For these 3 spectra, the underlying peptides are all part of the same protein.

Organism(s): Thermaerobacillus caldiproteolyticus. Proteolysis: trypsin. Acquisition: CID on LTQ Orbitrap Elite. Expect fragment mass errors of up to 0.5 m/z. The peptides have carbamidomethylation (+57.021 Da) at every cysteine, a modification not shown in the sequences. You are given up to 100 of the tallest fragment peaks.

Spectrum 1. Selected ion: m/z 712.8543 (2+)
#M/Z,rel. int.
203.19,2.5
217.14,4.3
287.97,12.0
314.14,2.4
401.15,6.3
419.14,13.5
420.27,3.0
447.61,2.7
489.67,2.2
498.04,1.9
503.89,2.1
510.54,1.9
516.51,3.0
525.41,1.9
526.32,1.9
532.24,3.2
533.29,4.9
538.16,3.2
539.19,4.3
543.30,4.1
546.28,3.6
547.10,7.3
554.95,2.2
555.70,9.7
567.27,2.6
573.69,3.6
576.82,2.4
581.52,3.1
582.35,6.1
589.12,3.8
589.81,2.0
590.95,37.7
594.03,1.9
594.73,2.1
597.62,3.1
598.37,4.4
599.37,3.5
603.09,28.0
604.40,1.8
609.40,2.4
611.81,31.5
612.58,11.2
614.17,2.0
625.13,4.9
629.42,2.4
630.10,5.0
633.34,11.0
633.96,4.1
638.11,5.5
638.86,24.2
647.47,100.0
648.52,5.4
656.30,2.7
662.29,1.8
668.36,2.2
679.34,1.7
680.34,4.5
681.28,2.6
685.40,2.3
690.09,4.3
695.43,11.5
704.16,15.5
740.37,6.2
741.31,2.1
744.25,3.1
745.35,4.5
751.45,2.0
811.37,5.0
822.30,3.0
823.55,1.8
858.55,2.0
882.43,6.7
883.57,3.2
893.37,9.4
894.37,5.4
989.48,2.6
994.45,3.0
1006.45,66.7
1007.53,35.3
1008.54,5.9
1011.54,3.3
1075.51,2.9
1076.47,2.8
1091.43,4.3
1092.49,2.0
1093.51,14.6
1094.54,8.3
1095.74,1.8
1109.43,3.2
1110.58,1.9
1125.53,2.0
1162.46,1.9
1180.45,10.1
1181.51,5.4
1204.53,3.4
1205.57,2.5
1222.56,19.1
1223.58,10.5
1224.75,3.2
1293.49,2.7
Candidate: IDANEAAHALSEAL
Est. probability: 99%
Fragment annotation: 203.19 y2; 419.14 y4; 532.24 y5; 740.37 y7; 811.37 y8; 882.43 y9; 1011.54 y10; 656.30 y13^2; 543.30 b5; 685.40 b7; 822.30 b8; 893.37 b9; 1006.45 b10; 1093.51 b11; 1222.56 b12; 611.81 b12^2; 314.14 y3-H2O; 401.15 y4-H2O; 989.48 b10-NH3; 1075.51 b11-H2O; 1204.53 b12-H2O; 647.47 b13^2 or y13-H2O^2; 420.27 y4+i; 741.31 y7+i; 883.57 y9+i; 894.37 b9+i; 1007.53 b10+i; 1094.54 b11+i; 1223.58 b12+i

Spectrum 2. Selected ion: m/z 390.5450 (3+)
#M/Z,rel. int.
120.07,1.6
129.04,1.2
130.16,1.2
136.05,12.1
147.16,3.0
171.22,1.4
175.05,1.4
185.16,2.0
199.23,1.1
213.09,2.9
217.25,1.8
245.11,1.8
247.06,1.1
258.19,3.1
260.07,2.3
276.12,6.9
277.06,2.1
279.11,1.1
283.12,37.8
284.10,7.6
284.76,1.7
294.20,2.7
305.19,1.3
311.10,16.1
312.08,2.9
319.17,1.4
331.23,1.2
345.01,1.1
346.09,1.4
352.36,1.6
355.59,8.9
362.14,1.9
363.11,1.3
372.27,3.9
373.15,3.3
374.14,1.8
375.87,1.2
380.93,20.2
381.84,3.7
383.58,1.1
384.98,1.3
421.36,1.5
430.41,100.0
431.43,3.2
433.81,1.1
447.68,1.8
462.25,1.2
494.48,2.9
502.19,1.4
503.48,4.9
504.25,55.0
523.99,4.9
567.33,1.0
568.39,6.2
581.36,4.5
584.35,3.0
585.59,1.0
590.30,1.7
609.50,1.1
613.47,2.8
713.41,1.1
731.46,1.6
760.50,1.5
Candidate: YFVGLGKEEK
Est. probability: 99%
Fragment annotation: 147.16 y1; 276.12 y2; 380.93 y7^2; 430.41 y8^2; 504.25 y9^2; 311.10 b2; 283.12 a2; 136.05 imm. Y

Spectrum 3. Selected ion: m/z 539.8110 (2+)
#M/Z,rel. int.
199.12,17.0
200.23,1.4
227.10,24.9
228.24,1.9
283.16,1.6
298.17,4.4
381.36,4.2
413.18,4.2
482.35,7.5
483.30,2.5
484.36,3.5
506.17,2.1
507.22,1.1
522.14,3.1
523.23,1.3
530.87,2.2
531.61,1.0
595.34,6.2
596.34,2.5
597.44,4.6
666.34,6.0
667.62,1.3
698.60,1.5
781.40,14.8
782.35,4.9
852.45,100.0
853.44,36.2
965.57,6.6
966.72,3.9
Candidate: ILADAITYAK
Est. probability: 99%
Fragment annotation: 381.36 y3; 482.35 y4; 595.34 y5; 666.34 y6; 781.40 y7; 852.45 y8; 965.57 y9; 227.10 b2; 298.17 b3; 413.18 b4; 484.36 b5; 597.44 b6; 199.12 a2; 530.87 parent-H2O^2; 596.34 y5+i; 782.35 y7+i; 853.44 y8+i; 966.72 y9+i

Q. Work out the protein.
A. Probable cytosol aminopeptidase (pepA, A0A7V9Z7X7).

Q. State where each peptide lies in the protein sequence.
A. YFVGLGKEEK (74-83), IDANEAAHALSEAL (120-133), ILADAITYAK (353-362).

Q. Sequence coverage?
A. 34 of its 497 residues (7%).